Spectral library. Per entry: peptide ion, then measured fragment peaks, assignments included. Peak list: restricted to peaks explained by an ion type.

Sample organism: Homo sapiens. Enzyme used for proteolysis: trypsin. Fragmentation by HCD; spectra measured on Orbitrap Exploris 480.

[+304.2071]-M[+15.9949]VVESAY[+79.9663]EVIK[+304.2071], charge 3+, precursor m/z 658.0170
102.055	90	imm E
136.075	45	imm Y
216.042	511	imm Y(ph)
282.706	34	y2^2+
287.079	70	int AY[+79.9663]-28
305.215	67	intact tag
315.074	174	int AY[+79.9663]
345.085	32	int Y[+79.9663]E-28
373.080	270	int Y[+79.9663]E
384.096	34	int SAY[+79.9663]-18
388.252	32	y4-17^2+
402.106	201	int SAY[+79.9663]
444.117	165	int AY[+79.9663]E
451.320	848	y1
452.249	121	b1
487.320	42	b2-64
531.149	175	int ESAY[+79.9663]
551.318	376	b2
564.404	999	y2
586.388	91	b3-64
622.393	45	a3
650.386	374	b3
663.472	304	y3
715.431	142	b4-64
751.435	44	a4
774.502	35	y4-18
779.429	512	b4
792.515	164	y4
802.464	41	b5-64
848.450	189	b5-18
866.461	241	b5
873.500	70	b6-64
919.488	84	b6-18
937.497	332	b6
1035.546	99	y5
1116.531	35	b7-64
1180.528	73	b7
1245.571	82	b8-64
1309.570	109	b8
Reliability: high